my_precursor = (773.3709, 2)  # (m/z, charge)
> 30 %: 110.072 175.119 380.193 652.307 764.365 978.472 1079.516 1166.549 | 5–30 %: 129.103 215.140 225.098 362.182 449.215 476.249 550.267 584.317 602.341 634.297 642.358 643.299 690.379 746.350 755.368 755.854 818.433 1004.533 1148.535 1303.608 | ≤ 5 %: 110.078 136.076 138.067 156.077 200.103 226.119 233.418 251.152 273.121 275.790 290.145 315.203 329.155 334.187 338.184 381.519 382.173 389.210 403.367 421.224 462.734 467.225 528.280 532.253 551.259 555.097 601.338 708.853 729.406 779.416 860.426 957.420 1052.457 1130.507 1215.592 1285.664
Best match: ELHSTC[Carbamidomethyl]QTISVDR - 0.99
Chemical formula: C62H104N20O24S
Explained intensity: 76%
Backbone bonds with an ion: 10 of 12
Source protein: Transcription elongation factor SPT5 (SUPT5H, O00267)
Residues: 735-747
Order taken from the database: T8-I9, S10-V11
Fragment matches: 1166.549: y10, 652.307: y11^2, 764.365: p-H2O^2, 380.193: b3, 110.072: imm(H), 1079.516: y9, 175.119: y1, 978.472: y8, 362.182: b3-H2O, 643.299: y11-H2O^2, 476.249: y4, 225.098: int(HS), 215.140: a2, 1303.608: y11, 690.379: y6, 449.215: b4-H2O, 550.267: b5-H2O, 818.433: y7, 1148.535: y10-H2O, 467.225: b4, 708.853: y12^2, 251.152: int(LH), 338.184: int(LHS), 273.121: y2-NH3, 290.145: y2

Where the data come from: The sample under study is from Homo sapiens. Which fragmentation method? HCD.